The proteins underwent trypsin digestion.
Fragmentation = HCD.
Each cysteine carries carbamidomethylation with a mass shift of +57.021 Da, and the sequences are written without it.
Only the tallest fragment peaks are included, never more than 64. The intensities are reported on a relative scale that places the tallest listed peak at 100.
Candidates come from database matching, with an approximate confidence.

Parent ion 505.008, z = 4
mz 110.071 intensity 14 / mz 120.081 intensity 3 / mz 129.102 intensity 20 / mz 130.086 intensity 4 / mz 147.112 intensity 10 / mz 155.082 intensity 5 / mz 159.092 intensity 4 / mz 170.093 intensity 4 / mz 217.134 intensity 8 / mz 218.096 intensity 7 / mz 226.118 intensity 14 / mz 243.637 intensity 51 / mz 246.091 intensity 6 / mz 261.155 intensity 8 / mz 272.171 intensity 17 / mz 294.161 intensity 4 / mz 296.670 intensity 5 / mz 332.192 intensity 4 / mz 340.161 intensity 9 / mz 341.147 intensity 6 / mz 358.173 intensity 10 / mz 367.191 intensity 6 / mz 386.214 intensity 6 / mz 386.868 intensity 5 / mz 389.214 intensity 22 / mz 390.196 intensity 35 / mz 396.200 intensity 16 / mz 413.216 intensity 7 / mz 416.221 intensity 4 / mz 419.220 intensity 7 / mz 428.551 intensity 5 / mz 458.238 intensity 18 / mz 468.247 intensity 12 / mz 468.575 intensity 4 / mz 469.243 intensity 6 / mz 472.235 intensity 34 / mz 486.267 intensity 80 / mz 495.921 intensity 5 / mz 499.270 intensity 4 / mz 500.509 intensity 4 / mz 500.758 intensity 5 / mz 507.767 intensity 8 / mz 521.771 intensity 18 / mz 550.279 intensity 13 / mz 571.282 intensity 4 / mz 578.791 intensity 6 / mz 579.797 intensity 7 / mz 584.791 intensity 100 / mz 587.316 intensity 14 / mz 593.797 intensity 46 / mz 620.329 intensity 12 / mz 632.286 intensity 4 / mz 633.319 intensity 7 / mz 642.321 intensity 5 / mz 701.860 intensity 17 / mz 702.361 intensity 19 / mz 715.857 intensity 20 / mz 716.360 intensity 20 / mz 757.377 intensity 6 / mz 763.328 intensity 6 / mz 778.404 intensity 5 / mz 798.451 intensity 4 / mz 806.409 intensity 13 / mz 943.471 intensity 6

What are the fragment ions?
y(1) (147.112) | y(2) (261.155) | y(3) (332.192) | y(4) (389.214) | y(5) (486.267) | y(5) 2+ (243.637) | y(6) (587.316) | y(6) 2+ (294.161) | y(8) 2+ (416.221) | b(3) (386.214) | b(5) (620.329) | b(6) (806.409) | b(7) (943.471) | b(7) 2+ (472.235) | b(8) 2+ (521.771) | b(9) 2+ (550.279) | b(9) 3+ (367.191) | b(10) 2+ (593.797) | b(10) 3+ (396.200) | b(11) 2+ (642.321) | b(11) 3+ (428.551) | b(12) 2+ (715.857) | y(1)-H2O (129.102) | y(1)-NH3 (130.086) | y(5)-NH3 (469.243) | b(10)-H2O 2+ (584.791) | b(11)-H2O 2+ (633.319) | b(13)-H2O 2+ (757.377) | p-H2O 4+ (500.509) | int(PG) (155.082) | int(QP) (226.118) | int(PGAN) (340.161) | imm(H) (110.071) | imm(F) (120.081) | imm(W) (159.092) | p-H2O 4+ iso1 (500.758) | b(12) 2+ iso1 (716.360)

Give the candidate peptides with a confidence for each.
RTQPHWHVGSPFTPGANK (0.99)

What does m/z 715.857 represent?
Identity of m/z 715.857: b(12) 2+ - the first 12 residues (RTQPHWHVGSPF), charge 2+.

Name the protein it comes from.
SH3 and multiple ankyrin repeat domains protein 2 (Shank2, Q80Z38, Mus musculus), residues 111 to 128.

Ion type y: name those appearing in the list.
y1, y2, y3, y4, y5, y6 and y8.

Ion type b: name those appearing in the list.
b3, b5, b6, b7, b8, b9, b10, b11 and b12.